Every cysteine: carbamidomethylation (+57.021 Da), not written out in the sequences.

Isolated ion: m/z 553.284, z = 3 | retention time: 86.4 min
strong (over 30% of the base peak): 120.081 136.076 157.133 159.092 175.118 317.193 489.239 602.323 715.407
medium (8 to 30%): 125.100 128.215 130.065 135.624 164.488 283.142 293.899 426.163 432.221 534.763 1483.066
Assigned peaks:
y1 +R	175.12
y3 +AA	317.19
y4 +D	432.22
y5 +G	489.24
y6 +I	602.32
y7 +I	715.41
a2	157.13
int. FYD	426.16
immonium F	120.08
immonium Y	136.08
immonium W	159.09
Peptide matches: {"ALFYDFWIIGDAAR": "very likely"}
Modifications: none
Calculated monoisotopic mass: 1656.8300 Da
Bond coverage: 6 of 13
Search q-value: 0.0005
Protein match: Alpha-mannosidase (ASPBRDRAFT_115517, A0A1L9UVH3)
Position in protein: 209-222

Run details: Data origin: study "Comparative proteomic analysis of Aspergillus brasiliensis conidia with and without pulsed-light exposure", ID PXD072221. Taxon: Aspergillus brasiliensis CBS 101740. enzyme=trypsin. Analysis was carried out on Q Exactive HF.